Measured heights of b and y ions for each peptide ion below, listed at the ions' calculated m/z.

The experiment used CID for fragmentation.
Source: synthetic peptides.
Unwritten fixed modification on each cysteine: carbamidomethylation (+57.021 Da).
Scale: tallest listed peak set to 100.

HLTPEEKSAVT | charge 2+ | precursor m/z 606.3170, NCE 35
> (219.134 2) y2
> (251.150 75) b2
> (290.171 42) y3
> (352.198 46) b3
> (377.203 2) y4
> (418.219 7) b7 2+
> (430.722 6) y8 2+
> (449.251 1) b4
> (461.735 5) b8 2+
> (481.245 3) y9 2+
> (497.254 31) b9 2+
> (505.298 9) y5
> (537.787 80) y10 2+
> (546.788 90) b10 2+
> (578.293 21) b5
> (634.341 11) y6
> (707.336 40) b6
> (763.383 4) y7
> (835.431 16) b7
> (860.436 79) y8
> (922.463 3) b8
> (961.484 100) y9
> (993.500 7) b9
> (1074.568 9) y10
> (1092.568 4) b10

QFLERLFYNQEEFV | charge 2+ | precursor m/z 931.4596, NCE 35
> (265.155 3) y2
> (389.218 3) b3
> (394.197 2) y3
> (518.261 3) b4
> (523.240 6) y4
> (606.314 1) b9 2+
> (651.298 9) y5
> (670.343 5) b10 2+
> (672.833 4) y10 2+
> (674.362 9) b5
> (734.865 12) b11 2+
> (737.354 3) y11 2+
> (765.341 23) y6
> (787.446 21) b6
> (793.896 5) y12 2+
> (799.386 69) b12 2+
> (867.430 7) y13 2+
> (872.920 100) b13 2+
> (934.515 2) b7
> (1075.473 10) y8
> (1097.578 39) b8
> (1188.557 4) y9
> (1211.621 16) b9
> (1339.679 10) b10
> (1344.658 5) y10
> (1468.722 10) b11
> (1473.701 2) y11
> (1586.785 1) y12
> (1597.765 7) b12

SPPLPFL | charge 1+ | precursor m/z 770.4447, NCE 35
> (279.170 5) y2
> (282.145 11) b3
> (376.223 98) y3
> (395.229 100) b4
> (489.307 2) y4
> (492.282 6) b5
> (586.360 51) y5
> (639.350 36) b6
> (683.413 15) y6

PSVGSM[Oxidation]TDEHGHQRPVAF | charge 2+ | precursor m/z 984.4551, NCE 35
> (433.245 5) y4
> (589.346 24) y5
> (646.810 1) y11 2+
> (717.404 28) y6
> (768.336 25) b14 2+
> (770.852 4) y13 2+
> (791.324 44) b8
> (814.368 2) y14 2+
> (816.863 4) b15 2+
> (842.878 24) y15 2+
> (854.463 28) y7
> (866.397 39) b16 2+
> (892.413 47) y16 2+
> (901.916 61) b17 2+
> (911.485 100) y8
> (920.367 13) b9
> (935.929 21) y17 2+
> (1048.544 44) y9
> (1057.426 19) b10
> (1114.447 8) b11
> (1177.586 81) y10
> (1251.506 15) b12
> (1292.613 10) y11
> (1379.564 11) b13
> (1393.661 19) y12
> (1535.666 8) b14
> (1540.696 1) y13
> (1684.750 4) y15

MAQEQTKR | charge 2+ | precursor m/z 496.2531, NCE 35
> (175.119 34) y1
> (203.085 10) b2
> (303.214 12) y2
> (331.143 15) b3
> (395.214 59) y6 2+
> (404.262 26) y3
> (409.197 1) b7 2+
> (430.733 100) y7 2+
> (460.186 16) b4
> (532.320 44) y4
> (588.245 9) b5
> (661.363 66) y5
> (689.292 7) b6
> (789.421 50) y6
> (817.387 9) b7
> (860.458 22) y7

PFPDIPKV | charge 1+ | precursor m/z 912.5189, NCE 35
> (342.181 2) b3
> (343.234 29) y3
> (456.318 21) y4
> (457.208 25) b4
> (570.292 100) b5
> (571.345 5) y5
> (667.345 6) b6
> (668.398 88) y6
> (795.440 26) b7
> (815.466 5) y7

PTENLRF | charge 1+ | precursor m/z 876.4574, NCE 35
> (322.187 5) y2
> (328.150 2) b3
> (435.271 8) y3
> (442.193 16) b4
> (549.314 89) y4
> (555.277 23) b5
> (678.357 4) y5
> (711.378 100) b6
> (779.405 9) y6

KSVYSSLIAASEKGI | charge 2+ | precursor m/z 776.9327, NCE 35
> (315.203 8) b3
> (317.218 25) y3
> (383.211 2) b7 2+
> (446.261 14) y4
> (451.271 3) y9 2+
> (475.271 5) b9 2+
> (478.266 14) b4
> (494.787 1) y10 2+
> (510.790 6) b10 2+
> (533.293 39) y5
> (554.306 2) b11 2+
> (565.298 9) b5
> (604.330 45) y6
> (618.827 8) b12 2+
> (652.330 11) b6
> (669.369 2) y13 2+
> (675.367 83) y7
> (682.875 8) b13 2+
> (711.385 72) b14 2+
> (712.885 14) y14 2+
> (765.414 25) b7
> (788.451 24) y8
> (878.498 100) b8
> (901.535 12) y9
> (949.535 62) b9
> (988.567 23) y10
> (1020.572 84) b10
> (1075.599 38) y11
> (1107.604 34) b11
> (1236.647 88) b12
> (1238.663 41) y12
> (1337.731 20) y13
> (1364.742 6) b13
> (1424.763 45) y14

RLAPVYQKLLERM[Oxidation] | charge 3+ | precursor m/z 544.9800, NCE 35
> (269.179 6) b5 2+
> (322.154 11) y2
> (339.186 6) y5 2+
> (341.230 17) b3
> (350.711 9) b6 2+
> (403.234 26) y6 2+
> (414.740 14) b7 2+
> (438.282 3) b4
> (451.197 34) y3
> (467.263 9) y7 2+
> (478.787 6) b8 2+
> (535.329 37) b9 2+
> (537.351 57) b5
> (564.281 77) y4
> (591.872 11) b10 2+
> (646.855 9) y10 2+
> (656.393 9) b11 2+
> (677.365 100) y5
> (682.374 6) y11 2+
> (700.414 66) b6
> (734.443 17) b12 2+
> (738.916 11) y12 2+
> (805.460 34) y6
> (828.473 89) b7
> (933.519 6) y7
> (956.568 14) b8

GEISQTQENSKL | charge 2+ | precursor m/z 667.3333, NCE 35
> (187.071 3) b2
> (260.197 16) y2
> (300.155 11) b3
> (347.229 13) y3
> (359.690 3) y6 2+
> (387.187 30) b4
> (410.214 4) y7 2+
> (461.272 24) y4
> (474.243 8) y8 2+
> (515.246 33) b5
> (517.759 7) y9 2+
> (574.301 100) y10 2+
> (590.314 37) y5
> (601.786 75) b11 2+
> (616.294 20) b6
> (638.823 16) y11 2+
> (718.373 39) y6
> (744.352 4) b7
> (819.421 34) y7
> (873.395 9) b8
> (947.479 37) y8
> (987.438 7) b9
> (1034.511 54) y9
> (1074.470 13) b10
> (1147.595 8) y10
> (1202.565 4) b11

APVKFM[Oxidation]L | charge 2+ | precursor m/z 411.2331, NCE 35
> (132.102 2) y1
> (169.097 8) b2
> (268.166 3) b3
> (279.137 1) y2
> (327.188 3) y5 2+
> (345.686 11) b6 2+
> (375.715 100) y6 2+
> (426.206 2) y3
> (554.301 10) y4
> (653.369 33) y5
> (690.364 8) b6
> (750.422 4) y6

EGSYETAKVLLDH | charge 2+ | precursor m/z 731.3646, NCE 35
> (271.104 40) y2
> (384.188 28) y3
> (448.764 4) y8 2+
> (497.272 48) y4
> (513.285 12) y9 2+
> (566.209 8) b5
> (594.817 40) y10 2+
> (596.340 52) y5
> (638.333 44) y11 2+
> (653.830 4) b12 2+
> (667.257 72) b6
> (724.435 28) y6
> (738.294 8) b7
> (795.472 48) y7
> (866.389 12) b8
> (896.520 96) y8
> (965.457 32) b9
> (1025.563 48) y9
> (1078.542 36) b10
> (1188.626 8) y10
> (1191.626 48) b11
> (1306.652 100) b12